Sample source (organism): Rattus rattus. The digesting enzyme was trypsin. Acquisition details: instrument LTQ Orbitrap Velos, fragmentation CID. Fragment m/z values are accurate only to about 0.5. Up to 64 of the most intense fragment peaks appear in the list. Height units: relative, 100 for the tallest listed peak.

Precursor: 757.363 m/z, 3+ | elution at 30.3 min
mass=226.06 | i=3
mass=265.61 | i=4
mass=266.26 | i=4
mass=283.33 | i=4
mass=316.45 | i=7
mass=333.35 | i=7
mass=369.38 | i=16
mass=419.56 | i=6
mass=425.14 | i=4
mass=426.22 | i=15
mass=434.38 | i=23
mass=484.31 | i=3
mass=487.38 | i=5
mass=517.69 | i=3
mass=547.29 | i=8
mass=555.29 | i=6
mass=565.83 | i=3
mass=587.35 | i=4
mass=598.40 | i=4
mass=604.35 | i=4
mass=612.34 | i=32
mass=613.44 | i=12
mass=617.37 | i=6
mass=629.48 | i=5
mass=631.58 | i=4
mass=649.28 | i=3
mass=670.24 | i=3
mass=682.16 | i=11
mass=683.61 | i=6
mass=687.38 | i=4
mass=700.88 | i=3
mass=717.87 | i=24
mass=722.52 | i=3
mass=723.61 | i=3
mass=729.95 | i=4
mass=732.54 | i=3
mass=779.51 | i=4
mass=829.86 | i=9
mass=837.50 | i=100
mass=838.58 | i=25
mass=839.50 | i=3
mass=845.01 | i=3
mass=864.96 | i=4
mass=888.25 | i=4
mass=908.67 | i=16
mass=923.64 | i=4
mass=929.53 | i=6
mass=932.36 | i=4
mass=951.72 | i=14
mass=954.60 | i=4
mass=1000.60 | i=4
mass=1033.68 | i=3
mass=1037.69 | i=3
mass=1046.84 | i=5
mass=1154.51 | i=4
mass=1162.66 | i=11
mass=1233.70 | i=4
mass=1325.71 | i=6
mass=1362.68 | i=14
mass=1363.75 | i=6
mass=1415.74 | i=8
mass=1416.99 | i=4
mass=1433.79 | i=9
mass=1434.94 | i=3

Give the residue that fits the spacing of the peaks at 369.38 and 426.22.
The gap amounts to 56.84; the matching residue is glycine (G) at residue mass 57.02.

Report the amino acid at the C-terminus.
That is arginine (R).

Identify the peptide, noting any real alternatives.
1) [+304.2054]-ELGQDGEEAEAPGAGEGPPR (0.99)

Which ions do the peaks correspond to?
369.38 is y3, 426.22 is y4, 434.38 is b1, 547.29 is b2, 555.29 is y5, 604.35 is b3, 612.34 is y6, 613.44 is y6 M+1, 682.16 is b10²⁺, 722.52 is y8-H2O, 732.54 is b4, 829.86 is b14²⁺, 837.50 is y9, 838.58 is y9 M+1, 908.67 is y10, 951.72 is b17²⁺, 1033.68 is b7, 1037.69 is y11, 1162.66 is b8, 1233.70 is b9, 1362.68 is b10, 1363.75 is b10 M+1, 1415.74 is b11-H2O, 1433.79 is b11, 1434.94 is b11 M+1

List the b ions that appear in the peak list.
b1, b2, b3, b4, b7, b8, b9, b10, b11, b14 and b17.

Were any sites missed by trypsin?
Zero missed sites.

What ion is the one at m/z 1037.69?
Ion: y11. m/z: 1037.69. Corresponds to the last 11 residues (EAPGAGEGPPR), charge 1+.

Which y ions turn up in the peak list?
y3, y4, y5, y6, y9, y10 and y11.